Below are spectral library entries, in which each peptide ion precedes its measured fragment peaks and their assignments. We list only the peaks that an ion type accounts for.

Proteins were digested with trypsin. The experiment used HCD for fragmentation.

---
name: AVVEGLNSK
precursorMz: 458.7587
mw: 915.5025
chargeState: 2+
peak_mz: [143.117,746.402,518.292,171.112,86.096,647.334,129.101,147.112,84.080,348.187,130.086,629.324,102.055,234.143]
i: [100,73,58,51,51,51,30,28,17,16,13,12,9,8]
ann: ["a2+","y7+","y5+","b2+","imm(L/I)","y6+","y1-H2O+","y1+","imm(K-NH3)","y3+","y1-NH3+","y6-H2O+","imm(E)","y2+"]
Chance of being right: 0.99

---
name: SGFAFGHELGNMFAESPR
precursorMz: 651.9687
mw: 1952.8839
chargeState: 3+
peak_mz: [559.283,706.349,120.080,488.248,1117.498,359.203,292.130,1008.457,837.398,1003.470,1250.576,833.359,831.887,255.145,946.446,272.171,550.254,510.234,561.273,175.118,689.317,363.173,550.739,110.071]
i: [100,70,50,38,37,23,20,16,16,14,11,11,10,10,9,8,7,7,6,6,6,6,5,5]
ann: ["y5+","y6+","imm(F)","y4+","b11+","y3+","b3+","y9+","y7+","b10+","y11+","b8+","y15++","y2-NH3+","b9+","y2+","b11-H2O++","b5+","y10++","y1+","y6-NH3+","b4+","b11-NH3++","imm(H)"]
Chance of being right: 0.99